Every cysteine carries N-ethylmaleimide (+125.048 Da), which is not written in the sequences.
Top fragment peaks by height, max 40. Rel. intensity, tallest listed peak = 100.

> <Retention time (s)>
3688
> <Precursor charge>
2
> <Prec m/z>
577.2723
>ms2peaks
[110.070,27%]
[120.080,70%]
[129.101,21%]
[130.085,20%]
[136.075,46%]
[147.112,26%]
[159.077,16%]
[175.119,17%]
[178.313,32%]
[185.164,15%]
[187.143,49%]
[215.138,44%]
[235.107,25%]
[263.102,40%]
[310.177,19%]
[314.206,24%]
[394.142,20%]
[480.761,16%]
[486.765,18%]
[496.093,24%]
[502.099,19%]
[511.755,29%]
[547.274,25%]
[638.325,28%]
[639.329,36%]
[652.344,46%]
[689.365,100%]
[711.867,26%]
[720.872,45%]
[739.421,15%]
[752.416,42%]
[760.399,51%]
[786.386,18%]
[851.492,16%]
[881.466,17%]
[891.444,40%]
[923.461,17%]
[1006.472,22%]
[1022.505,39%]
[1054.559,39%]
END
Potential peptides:
1) FDMAPMLSNK	very strong
Modified residues: none; Molecular formula: C50H80N12O15S2; Theoretical neutral mass: 1152.5308 Da; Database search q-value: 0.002; Measured neutral mass: 1152.530 Da; Residues whose order the peaks leave open: P5-N9
Peak labels:
120.080 immonium F
129.101 y1-H2O
130.085 y1-NH3
147.112 y1
235.107 a2
263.102 b2
394.142 b3
689.365 y6
760.399 y7
891.444 y8
1006.472 y9

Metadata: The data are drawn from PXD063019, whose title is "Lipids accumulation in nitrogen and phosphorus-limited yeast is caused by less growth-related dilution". Species in the dataset: Yarrowia lipolytica and Rhodotorula toruloides. Experimental condition: strain: IFO0880; material: cells; method: label-free data-dependent acquisition, Orbitrap Fusion Lumos. Proteins were proteolysed with trypsin. Dissociation method: HCD.